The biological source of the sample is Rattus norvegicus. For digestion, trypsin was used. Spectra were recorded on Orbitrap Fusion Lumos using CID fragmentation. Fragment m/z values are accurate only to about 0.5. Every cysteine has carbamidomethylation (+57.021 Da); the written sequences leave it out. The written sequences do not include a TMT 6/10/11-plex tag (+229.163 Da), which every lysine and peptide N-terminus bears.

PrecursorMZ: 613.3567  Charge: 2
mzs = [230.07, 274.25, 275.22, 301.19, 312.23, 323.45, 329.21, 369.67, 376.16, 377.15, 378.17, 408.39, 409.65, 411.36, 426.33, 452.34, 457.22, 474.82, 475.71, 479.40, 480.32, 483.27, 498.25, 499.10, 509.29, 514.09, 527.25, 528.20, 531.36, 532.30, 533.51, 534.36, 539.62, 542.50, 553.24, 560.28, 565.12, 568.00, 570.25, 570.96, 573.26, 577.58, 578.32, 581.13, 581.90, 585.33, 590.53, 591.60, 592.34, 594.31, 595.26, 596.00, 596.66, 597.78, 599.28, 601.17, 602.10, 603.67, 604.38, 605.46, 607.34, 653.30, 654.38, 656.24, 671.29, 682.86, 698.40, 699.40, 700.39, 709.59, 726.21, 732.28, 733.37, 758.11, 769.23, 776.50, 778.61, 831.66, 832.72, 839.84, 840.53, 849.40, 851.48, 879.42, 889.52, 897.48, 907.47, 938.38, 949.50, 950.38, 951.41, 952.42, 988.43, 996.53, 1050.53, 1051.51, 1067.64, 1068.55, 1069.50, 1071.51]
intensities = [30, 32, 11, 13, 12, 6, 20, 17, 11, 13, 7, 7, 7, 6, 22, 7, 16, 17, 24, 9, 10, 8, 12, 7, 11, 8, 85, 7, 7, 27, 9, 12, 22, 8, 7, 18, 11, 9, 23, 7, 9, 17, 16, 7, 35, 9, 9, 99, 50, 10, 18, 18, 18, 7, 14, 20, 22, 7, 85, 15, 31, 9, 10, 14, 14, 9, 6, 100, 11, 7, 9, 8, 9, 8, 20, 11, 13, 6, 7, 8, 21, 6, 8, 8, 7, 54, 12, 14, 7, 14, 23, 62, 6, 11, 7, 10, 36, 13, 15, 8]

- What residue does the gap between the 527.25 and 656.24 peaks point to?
  The spacing comes out at 128.99. That corresponds to glutamate (E), residue mass 129.04.

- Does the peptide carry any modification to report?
  No, none.

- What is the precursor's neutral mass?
  1224.699 Da, from (m/z − 1.00728) × 2.

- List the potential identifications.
  - VQLEPTPGR: very strong

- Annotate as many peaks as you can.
  699.40 (b4), 527.25 (y5), 604.38 (p-H2O(2+)), 897.48 (y8), 570.25 (b3), 329.21 (b1 or y3), 457.22 (b2), 656.24 (y6), 301.19 (a1), 509.29 (y5-H2O), 700.39 (b4 isotope), 1051.51 (b8), 542.50 (a3), 528.20 (y5 isotope), 553.24 (b3-NH3)

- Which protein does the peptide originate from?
  Deoxyguanosine kinase (Dguok, D3ZDE4), residues 121 to 129; number of other genes with the same peptide: 1.

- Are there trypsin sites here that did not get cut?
  No missed sites.